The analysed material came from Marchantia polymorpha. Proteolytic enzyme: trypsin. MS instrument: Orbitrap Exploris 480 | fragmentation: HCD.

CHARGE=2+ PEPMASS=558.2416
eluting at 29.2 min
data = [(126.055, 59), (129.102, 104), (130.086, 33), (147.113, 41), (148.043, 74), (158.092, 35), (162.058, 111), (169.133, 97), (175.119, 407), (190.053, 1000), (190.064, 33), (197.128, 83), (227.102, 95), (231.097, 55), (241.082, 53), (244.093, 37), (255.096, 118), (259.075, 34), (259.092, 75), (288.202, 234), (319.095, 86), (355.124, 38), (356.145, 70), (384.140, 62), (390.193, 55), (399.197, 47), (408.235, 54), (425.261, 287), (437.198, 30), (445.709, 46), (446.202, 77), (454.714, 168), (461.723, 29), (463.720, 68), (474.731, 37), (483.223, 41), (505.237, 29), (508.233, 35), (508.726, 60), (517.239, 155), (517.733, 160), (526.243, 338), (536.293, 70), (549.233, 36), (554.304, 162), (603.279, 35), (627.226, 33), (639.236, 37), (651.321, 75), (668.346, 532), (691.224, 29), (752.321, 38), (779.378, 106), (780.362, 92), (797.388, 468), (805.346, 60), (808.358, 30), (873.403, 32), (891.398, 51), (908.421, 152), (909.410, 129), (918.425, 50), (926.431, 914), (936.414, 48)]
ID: (ac)-M(ox)EENEHLR
Confidence in the match: near certain
Modified residues: acetylation on the N-terminus and oxidation on M1 | Elemental formula: C44H70N14O18S | Monoisotopic mass: 1114.4713 Da | Precursor mass error: -2.4 ppm | Share of listed intensity explained: 77% | Bonds covered: 7 of 7 | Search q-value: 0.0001 | Precursor neutral mass: 1114.469 Da
Explained peaks: [(158.09, "y1-NH3+"), (162.06, "a1+"), (175.12, "y1+"), (190.05, "b1+"), (231.10, "internal EE-CO"), (241.08, "internal EE-H2O"), (244.09, "internal EN"), (255.10, "b2-CH4SO+"), (259.09, "internal EE"), (288.20, "y2+"), (319.10, "b2+"), (384.14, "b3-CH4SO+"), (390.19, "y6-H2O++"), (399.20, "y6++"), (408.24, "y3-NH3+"), (425.26, "y3+"), (454.71, "y7-H2O++"), (463.72, "y7++"), (526.24, "p-CH4SO++"), (536.29, "y4-H2O+"), (549.23, "p-H2O++"), (554.30, "y4+"), (627.23, "b5-CH4SO+"), (651.32, "y5-NH3+"), (668.35, "y5+"), (691.22, "b5+"), (779.38, "y6-H2O+"), (780.36, "y6-NH3+"), (797.39, "y6+"), (908.42, "y7-H2O+"), (909.41, "y7-NH3+"), (926.43, "y7+")]